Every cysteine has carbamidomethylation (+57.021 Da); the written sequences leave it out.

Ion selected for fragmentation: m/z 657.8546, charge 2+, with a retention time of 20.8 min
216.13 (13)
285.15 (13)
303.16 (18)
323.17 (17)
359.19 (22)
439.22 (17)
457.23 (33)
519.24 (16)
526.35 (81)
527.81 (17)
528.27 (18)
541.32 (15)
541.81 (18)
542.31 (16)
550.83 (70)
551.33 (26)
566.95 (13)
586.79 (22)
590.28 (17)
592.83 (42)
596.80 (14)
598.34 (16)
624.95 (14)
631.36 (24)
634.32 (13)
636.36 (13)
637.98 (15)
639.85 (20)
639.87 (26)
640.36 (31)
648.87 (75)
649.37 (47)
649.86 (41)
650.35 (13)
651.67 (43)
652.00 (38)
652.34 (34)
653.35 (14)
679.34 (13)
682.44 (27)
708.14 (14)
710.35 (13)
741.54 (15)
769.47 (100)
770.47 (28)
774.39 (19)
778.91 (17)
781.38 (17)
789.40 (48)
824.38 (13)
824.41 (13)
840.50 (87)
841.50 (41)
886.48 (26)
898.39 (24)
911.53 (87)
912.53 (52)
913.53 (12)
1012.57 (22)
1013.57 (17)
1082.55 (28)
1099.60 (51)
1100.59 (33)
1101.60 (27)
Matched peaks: y5 at 526.35, y6 +R at 682.44, y7 +S at 769.47, y8 +A at 840.50, y9 +A at 911.53, y10 +T at 1012.57, y11 +S at 1099.60, b2 +TN at 216.13, b3 +S at 303.16, b8 at 789.40, b9 +P at 886.48, b11 +PV at 1082.55, b3-H2O at 285.15, b5-H2O at 457.23, b6-H2O at 528.27, precursor-H2O++ at 648.87, y7 iso1 at 770.47, y8 iso1 at 841.50, y9 iso1 at 912.53, y10 iso1 at 1013.57, y11 iso1 at 1100.59
Ranked matches:
* TNSTAASRPPVTL [99%]
Mods: none
Formula: C55H95N17O20
Monoisotopic mass: 1313.6939 Da
Explained intensity: 49%
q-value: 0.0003
Termini: one end was not made by the enzyme
Residues the ladder does not order: T1-N2, P10-V11, T12-L13

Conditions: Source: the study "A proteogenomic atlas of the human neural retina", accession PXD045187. Sample from Homo sapiens. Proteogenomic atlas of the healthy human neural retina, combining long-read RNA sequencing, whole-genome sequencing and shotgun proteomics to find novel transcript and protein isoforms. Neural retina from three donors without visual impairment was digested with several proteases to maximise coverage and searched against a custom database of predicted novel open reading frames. Sample conditions: material: neural retina; clinical group: healthy (no visual impairment). The peptides come from proteins digested with chymotrypsin. Instrument | timsTOF Pro 2. Expect fragment mass errors of up to 0.5 m/z.